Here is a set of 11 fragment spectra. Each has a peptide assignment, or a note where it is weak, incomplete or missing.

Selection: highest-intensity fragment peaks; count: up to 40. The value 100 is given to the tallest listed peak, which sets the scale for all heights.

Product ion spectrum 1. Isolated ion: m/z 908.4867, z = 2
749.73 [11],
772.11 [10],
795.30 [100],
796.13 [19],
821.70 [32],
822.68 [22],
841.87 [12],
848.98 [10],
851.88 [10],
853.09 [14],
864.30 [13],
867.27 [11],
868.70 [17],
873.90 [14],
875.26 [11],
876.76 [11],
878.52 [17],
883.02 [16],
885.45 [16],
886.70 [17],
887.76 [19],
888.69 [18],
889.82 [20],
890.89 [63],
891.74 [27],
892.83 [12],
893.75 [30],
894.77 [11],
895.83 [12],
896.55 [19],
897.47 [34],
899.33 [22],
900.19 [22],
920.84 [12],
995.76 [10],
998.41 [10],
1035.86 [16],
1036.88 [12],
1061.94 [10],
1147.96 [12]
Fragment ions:
* 795.30 = y16^2
* 821.70 = y9
* 896.55 = b8
* 868.70 = a8
* 1035.86 = y11
* 920.84 = y10
* 1036.88 = y11 iso1
* 995.76 = b9
* 851.88 = y17^2
Proposed peptide: NLPIEDVDVPVVGGHAGK
Confidence in the match: 90%

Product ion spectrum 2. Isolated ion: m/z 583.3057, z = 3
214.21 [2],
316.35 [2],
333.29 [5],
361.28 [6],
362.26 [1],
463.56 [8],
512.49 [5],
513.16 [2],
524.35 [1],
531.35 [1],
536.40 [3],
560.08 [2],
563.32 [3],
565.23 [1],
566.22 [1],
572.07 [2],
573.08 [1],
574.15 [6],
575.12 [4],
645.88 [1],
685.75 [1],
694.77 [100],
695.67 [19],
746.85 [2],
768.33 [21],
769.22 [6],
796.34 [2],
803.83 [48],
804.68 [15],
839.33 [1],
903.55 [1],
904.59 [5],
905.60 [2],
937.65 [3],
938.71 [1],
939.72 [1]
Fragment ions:
* 694.77 = y13^2
* 803.83 = y15^2
* 768.33 = y14^2
* 463.56 = y13^3
* 361.28 = b4
* 512.49 = y14^3
* 563.32 = y11-18^2
* 214.21 = b3
* 362.26 = b4 iso1
Proposed peptide: AAAFPFTGSHIEALTSK
Confidence in the match: 90%

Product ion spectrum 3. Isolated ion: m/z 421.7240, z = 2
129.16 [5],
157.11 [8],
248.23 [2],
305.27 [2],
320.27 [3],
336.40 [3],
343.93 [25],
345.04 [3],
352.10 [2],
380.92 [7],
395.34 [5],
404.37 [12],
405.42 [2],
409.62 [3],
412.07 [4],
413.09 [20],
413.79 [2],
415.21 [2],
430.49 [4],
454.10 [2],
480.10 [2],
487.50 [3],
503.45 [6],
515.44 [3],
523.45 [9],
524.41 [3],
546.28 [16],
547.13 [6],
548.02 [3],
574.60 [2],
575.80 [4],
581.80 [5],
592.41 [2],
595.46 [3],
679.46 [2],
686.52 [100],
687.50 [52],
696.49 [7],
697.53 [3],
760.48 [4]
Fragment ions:
* 686.52 = y5
* 687.50 = y5 iso1
* 343.93 = y5^2
* 413.09 = prec-18^2
* 523.45 = y4
* 157.11 = b2
* 696.49 = b6
* 395.34 = y3
* 595.46 = b5
* 524.41 = y4 iso1
* 697.53 = b6 iso1
* 320.27 = b3
* 679.46 = b6-17
* 248.23 = y2
Proposed peptide: GVYQFTK
Confidence in the match: 99%

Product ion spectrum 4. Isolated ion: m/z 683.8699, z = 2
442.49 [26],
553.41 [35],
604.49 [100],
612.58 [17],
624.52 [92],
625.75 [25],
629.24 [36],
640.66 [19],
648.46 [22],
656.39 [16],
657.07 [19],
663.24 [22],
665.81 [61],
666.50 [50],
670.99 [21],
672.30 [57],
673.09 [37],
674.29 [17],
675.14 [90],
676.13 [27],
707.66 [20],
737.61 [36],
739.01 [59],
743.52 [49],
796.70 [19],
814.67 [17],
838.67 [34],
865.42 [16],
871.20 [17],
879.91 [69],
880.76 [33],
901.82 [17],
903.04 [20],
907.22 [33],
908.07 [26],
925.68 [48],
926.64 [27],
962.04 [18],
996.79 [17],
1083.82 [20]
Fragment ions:
* 624.52 = y6
* 675.14 = prec-18^2
* 743.52 = b8
* 925.68 = y9
* 737.61 = y7
* 553.41 = y5
* 838.67 = y8
* 926.64 = y9 iso1
* 442.49 = b5
* 1083.82 = y11
* 796.70 = b9-18
* 901.82 = b10
* 612.58 = b7-18
* 814.67 = b9
* 996.79 = y10
Proposed peptide: IGLSASTIASSFGR
Confidence in the match: 99%

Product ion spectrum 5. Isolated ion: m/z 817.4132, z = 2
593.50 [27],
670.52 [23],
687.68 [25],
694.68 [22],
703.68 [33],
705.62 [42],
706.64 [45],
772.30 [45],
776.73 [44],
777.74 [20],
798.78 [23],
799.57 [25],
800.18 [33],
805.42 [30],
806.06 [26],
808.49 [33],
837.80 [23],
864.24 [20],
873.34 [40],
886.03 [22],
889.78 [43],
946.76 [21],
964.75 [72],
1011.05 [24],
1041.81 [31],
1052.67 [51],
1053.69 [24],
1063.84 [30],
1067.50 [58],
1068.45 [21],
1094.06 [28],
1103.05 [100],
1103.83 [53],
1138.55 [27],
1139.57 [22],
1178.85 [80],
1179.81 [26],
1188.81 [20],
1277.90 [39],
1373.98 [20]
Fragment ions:
* 1178.85 = y11
* 964.75 = y9
* 1277.90 = y12
* 808.49 = prec-18^2
* 703.68 = y13^2
* 1041.81 = b10
* 1063.84 = y10
* 593.50 = y5
* 1179.81 = y11 iso1
* 670.52 = b6
* 694.68 = y13-18^2
* 946.76 = y9-18
* 1188.81 = b11
Proposed peptide: DLQVDVNDAAFALSR
Confidence in the match: 99%

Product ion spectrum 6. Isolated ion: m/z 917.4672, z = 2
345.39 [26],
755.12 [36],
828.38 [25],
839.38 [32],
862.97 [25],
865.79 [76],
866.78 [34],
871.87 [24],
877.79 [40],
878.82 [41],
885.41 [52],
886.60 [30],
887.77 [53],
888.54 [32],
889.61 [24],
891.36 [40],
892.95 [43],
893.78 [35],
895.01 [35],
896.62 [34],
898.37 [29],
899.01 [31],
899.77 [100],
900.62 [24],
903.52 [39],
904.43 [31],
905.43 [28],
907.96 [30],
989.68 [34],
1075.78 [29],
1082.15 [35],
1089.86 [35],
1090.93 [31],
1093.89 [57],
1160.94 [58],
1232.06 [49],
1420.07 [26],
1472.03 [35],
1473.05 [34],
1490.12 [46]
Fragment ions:
* 1160.94 = y11
* 887.77 = y8
* 1232.06 = y12
* 1490.12 = b16
* 1089.86 = y10
* 1472.03 = b16-18
* 1473.05 = b16-18 iso1
* 1090.93 = y10 iso1
* 1420.07 = y14
* 345.39 = y3
Proposed peptide: SAAANSTAATTNSDLLPTK
Confidence in the match: 90%

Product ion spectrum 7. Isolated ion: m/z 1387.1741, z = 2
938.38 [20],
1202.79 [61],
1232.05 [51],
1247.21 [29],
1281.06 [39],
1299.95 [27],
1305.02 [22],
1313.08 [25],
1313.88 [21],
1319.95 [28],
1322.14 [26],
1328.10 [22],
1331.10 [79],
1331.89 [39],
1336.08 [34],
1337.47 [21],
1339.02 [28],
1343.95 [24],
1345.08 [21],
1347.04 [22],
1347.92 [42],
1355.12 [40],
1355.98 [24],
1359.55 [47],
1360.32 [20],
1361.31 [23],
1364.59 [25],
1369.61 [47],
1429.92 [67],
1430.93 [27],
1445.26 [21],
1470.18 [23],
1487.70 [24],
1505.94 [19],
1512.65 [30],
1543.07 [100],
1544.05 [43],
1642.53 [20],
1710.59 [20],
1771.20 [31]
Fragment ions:
* 1543.07 = y13
* 1331.10 = y24^2
* 1429.92 = y12
* 1202.79 = y10
* 1232.05 = y22^2
* 1544.05 = y13 iso1
* 1430.93 = y12 iso1
Proposed peptide: LVVADDESSTDVLVQGDDEQIEQLR
Confidence in the match: 60%
Also possible: another sequence or form, 40%

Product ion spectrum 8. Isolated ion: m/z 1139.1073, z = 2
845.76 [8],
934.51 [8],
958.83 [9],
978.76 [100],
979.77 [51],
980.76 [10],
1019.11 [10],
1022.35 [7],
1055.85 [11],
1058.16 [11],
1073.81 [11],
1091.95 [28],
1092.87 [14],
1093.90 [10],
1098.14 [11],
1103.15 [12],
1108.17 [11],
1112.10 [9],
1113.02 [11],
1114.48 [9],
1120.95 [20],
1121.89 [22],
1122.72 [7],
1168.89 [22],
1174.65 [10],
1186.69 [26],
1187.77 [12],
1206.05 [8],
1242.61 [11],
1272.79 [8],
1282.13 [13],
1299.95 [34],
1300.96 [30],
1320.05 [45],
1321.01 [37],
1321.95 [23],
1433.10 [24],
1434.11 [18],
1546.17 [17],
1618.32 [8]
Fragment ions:
* 978.76 = y8
* 979.77 = y8 iso1
* 1320.05 = y11
* 1321.01 = y11 iso1
* 1299.95 = b12
* 1300.96 = b12 iso1
* 1091.95 = y9
* 1186.69 = b11
* 1433.10 = y12
* 1168.89 = b11-18
* 1434.11 = y12 iso1
* 1546.17 = y13
* 1092.87 = y9 iso1
* 1187.77 = b11 iso1
* 958.83 = b9
* 845.76 = b8
Proposed peptide: LESDDTALLDLLPFLEFVAR
Confidence in the match: 90%

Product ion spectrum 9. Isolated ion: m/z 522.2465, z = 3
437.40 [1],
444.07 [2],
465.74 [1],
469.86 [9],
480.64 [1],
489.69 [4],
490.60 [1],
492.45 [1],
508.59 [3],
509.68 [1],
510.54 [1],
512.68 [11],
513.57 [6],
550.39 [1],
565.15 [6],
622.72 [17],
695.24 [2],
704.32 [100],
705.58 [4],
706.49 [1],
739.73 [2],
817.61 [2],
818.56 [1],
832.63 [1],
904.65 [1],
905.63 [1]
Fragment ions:
* 704.32 = y13^2
* 622.72 = y12^2
* 469.86 = y13^3
* 565.15 = y11^2
* 508.59 = y10^2
Proposed peptide: SAYDLEAHSAASNTK
Confidence in the match: 90%

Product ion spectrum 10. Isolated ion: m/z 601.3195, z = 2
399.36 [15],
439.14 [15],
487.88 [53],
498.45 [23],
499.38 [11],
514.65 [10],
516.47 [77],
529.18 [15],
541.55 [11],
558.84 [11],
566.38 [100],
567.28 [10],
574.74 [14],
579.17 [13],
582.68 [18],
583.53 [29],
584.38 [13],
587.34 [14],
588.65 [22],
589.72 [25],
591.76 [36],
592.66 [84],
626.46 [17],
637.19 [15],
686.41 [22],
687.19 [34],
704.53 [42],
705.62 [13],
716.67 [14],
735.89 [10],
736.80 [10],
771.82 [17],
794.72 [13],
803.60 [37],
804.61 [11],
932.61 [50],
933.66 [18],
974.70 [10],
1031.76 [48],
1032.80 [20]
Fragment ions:
* 592.66 = prec-18^2
* 516.47 = y9^2
* 932.61 = y8
* 1031.76 = y9
* 704.53 = y6
* 803.60 = y7
* 498.45 = b5
* 1032.80 = y9 iso1
* 933.66 = y8 iso1
* 399.36 = b4
* 705.62 = y6 iso1
* 804.61 = y7 iso1
Proposed peptide: VAVEVDEALEK
Confidence in the match: 99%

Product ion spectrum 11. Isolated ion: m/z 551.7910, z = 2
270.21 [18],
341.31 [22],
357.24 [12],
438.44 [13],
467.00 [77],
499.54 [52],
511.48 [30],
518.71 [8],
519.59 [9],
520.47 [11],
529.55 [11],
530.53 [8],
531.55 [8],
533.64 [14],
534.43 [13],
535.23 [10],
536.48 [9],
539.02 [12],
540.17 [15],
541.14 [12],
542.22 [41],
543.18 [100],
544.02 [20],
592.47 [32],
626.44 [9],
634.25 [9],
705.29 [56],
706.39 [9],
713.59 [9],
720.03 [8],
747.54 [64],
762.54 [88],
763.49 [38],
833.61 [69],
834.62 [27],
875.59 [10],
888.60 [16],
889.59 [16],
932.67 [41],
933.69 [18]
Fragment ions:
* 543.18 = prec-18^2
* 762.54 = y7
* 467.00 = y9^2
* 833.61 = y8
* 705.29 = y6
* 932.67 = y9
* 763.49 = y7 iso1
* 592.47 = y5
* 511.48 = b6
* 834.62 = y8 iso1
* 341.31 = b4
* 270.21 = b3
* 933.69 = y9 iso1
* 706.39 = y6 iso1
* 626.44 = b7
Proposed peptide: AVVAGLDDNTK
Confidence in the match: 99%

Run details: Species: Selaginella moellendorffii. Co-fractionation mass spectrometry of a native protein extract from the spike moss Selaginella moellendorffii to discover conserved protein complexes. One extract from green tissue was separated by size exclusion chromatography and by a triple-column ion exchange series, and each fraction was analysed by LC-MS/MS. Protease for the digest: trypsin. The experiment used Orbitrap Fusion Lumos as its mass spectrometer. MS2 resolution: low (0.5 m/z tolerance).